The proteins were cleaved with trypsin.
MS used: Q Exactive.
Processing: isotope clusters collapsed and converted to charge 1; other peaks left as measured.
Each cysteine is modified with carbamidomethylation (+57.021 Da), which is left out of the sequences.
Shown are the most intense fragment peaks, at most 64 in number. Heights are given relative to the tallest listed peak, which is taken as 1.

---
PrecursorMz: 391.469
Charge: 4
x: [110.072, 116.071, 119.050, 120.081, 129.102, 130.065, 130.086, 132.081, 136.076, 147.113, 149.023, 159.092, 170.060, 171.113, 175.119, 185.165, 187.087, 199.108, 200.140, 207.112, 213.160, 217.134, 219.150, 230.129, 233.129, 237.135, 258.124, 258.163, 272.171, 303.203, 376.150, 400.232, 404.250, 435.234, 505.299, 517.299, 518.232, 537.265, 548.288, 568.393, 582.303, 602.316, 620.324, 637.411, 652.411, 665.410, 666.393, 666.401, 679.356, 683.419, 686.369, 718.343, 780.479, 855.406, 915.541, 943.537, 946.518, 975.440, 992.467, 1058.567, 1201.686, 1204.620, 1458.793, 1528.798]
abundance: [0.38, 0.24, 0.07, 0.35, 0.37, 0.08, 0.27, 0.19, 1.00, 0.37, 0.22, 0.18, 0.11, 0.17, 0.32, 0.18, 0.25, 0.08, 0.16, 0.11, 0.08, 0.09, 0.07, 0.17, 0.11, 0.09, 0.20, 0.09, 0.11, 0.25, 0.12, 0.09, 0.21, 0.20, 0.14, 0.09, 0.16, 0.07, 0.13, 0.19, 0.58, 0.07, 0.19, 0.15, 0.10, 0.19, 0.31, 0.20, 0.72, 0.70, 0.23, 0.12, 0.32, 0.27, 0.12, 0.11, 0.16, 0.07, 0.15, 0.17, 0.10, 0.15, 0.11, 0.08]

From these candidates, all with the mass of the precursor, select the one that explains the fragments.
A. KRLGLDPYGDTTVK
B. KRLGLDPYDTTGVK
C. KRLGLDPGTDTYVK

B (KRLGLDPYDTTGVK). Match counts for b and y ions: 6 for A, 10 for B and 4 for C.

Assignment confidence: 0.99
Fragment annotation: 136.076 -> imm. Y | 683.419 -> b6+ | 147.113 -> y1+ | 129.102 -> y1-H2O+ | 780.479 -> b7+ | 666.393 -> b6-NH3+ | 130.086 -> y1-NH3+ | 303.203 -> y3+ | 404.250 -> y4+ | 665.410 -> b6-H2O+ | 620.324 -> y6+ | 568.393 -> b5+ | 1058.567 -> b9+ | 505.299 -> y5+ | 915.541 -> a8+ | 376.150 -> DPY internal | 943.537 -> b8+ | 219.150 -> b4-H2O++ | 602.316 -> y6-H2O+